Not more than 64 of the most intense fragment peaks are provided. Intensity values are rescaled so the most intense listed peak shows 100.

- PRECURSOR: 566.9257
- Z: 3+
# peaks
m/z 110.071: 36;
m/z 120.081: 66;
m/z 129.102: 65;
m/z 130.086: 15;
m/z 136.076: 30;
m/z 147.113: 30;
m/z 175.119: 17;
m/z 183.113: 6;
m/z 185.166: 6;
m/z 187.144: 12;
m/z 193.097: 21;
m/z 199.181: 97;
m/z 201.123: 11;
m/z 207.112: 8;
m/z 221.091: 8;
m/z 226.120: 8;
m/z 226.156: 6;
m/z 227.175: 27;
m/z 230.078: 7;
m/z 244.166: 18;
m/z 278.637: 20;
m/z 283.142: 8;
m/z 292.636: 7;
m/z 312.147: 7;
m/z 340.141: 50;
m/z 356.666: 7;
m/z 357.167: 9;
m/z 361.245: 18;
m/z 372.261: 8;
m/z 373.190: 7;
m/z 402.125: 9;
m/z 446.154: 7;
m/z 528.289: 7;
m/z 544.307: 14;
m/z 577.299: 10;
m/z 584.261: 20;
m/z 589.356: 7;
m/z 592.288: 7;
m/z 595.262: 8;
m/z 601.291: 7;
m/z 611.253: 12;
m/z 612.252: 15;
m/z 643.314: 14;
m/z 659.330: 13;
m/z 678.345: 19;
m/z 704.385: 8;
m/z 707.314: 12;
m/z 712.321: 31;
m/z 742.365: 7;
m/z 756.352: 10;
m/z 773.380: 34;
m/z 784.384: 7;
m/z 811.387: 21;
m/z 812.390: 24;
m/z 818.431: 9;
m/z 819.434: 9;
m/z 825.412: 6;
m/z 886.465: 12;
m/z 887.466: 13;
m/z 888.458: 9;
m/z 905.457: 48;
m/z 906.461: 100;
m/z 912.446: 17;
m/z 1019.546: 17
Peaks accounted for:
110.071	immonium H
175.119	y1+
528.289	y6-CH4SO+
592.288	y6+
595.262	b5+
643.314	y7-CH4SO+
707.314	y7+
Call: DWHGVP(ox)GQVDAAM(ox)AGR (unlikely, 35%); alternatively something else (likely, 65%)

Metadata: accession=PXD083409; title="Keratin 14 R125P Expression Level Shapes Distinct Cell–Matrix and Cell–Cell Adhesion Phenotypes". The biological material was derived from Homo sapiens. The sample: material: integrin adhesion complexes from keratinocytes; time: 72 h culture; extract: DTBP-crosslinked integrin adhesion complex isolation, in-gel trypsin digestion. Enzymatic digestion was performed using trypsin. Data acquired on Q Exactive HF.